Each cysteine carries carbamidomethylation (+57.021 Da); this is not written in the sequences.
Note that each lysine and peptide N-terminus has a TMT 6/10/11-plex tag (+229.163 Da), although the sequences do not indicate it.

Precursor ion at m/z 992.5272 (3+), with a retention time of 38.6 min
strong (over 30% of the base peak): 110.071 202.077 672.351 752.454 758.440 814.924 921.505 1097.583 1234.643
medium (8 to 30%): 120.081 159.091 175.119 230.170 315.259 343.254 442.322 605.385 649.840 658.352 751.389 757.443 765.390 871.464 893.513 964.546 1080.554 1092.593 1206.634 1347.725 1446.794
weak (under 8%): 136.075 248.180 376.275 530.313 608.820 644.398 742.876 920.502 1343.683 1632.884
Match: LVYFPNENHWVLHPQNGLVWQR
Posterior probability: 99%
Calculated mass: 2974.5558 Da
Error: +1.3 ppm
Cleavages seen: 12 of 21
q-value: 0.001
Marked peaks: imm(H) = 110.071, imm(F) = 120.081, imm(Y) = 136.075, imm(W) = 159.091, y1 = 175.119, whole tag = 230.170, a1 = 315.259, b1 = 343.254, b2 = 442.322, b3 = 605.385, b9(2+) = 672.351, b4 = 752.454, b10(2+) = 765.390, b11(2+) = 814.924, b12(2+) = 871.464, y9-NH3 = 1080.554, b7 = 1092.593, y9 = 1097.583, b8 = 1206.634, y10 = 1234.643, b9 = 1343.683, y11 = 1347.725, y12 = 1446.794, y13 = 1632.884

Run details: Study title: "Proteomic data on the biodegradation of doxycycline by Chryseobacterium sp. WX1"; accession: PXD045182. Taxonomy: Chryseobacterium sp. P567. Conditions of this sample: strain: WX1; material: cells; time: 24 h; medium: doxycycline degradation medium. The protease here was trypsin. Data were collected with HCD fragmentation on Orbitrap Exploris 480.